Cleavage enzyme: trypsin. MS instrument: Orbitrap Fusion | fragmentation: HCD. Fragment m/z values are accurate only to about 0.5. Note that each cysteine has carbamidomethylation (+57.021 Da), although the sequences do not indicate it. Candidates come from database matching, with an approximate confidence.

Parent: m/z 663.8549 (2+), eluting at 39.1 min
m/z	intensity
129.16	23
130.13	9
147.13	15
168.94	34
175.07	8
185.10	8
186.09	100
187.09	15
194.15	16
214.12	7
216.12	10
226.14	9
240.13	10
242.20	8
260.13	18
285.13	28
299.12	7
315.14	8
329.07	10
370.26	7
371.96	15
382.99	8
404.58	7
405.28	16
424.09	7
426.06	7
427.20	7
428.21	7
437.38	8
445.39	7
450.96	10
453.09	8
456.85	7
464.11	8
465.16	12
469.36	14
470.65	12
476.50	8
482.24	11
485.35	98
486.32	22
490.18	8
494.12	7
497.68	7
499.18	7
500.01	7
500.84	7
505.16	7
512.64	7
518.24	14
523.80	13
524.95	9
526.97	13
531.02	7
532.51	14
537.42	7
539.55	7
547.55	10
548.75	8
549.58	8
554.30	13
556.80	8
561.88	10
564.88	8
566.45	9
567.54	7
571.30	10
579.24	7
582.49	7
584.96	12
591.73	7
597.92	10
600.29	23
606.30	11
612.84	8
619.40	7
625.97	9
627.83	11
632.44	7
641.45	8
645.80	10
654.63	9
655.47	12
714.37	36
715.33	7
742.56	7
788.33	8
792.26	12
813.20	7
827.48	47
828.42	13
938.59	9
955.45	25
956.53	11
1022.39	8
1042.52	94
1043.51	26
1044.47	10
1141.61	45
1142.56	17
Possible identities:
* GQVSQLNDPQLK: very strong
Mods: none; Formula: C56H95N17O20; Error: +1.0 ppm; Intensity explained: 51%
Annotated peaks: 129.16 -> y_1-H2O; 147.13 -> y_1; 168.94 -> b_2-NH3; 186.09 -> b_2; 242.20 -> y_2-H2O; 260.13 -> y_2; 285.13 -> b_3; 370.26 -> y_3-H2O; 482.24 -> b_5-H2O; 485.35 -> y_4; 486.32 -> y_4 iso1; 571.30 -> y_10(2+); 600.29 -> y_5; 714.37 -> y_6; 715.33 -> y_6 iso1; 827.48 -> y_7; 828.42 -> y_7 iso1; 955.45 -> y_8; 956.53 -> y_8 iso1; 1042.52 -> y_9; 1043.51 -> y_9 iso1; 1141.61 -> y_10; 1142.56 -> y_10 iso1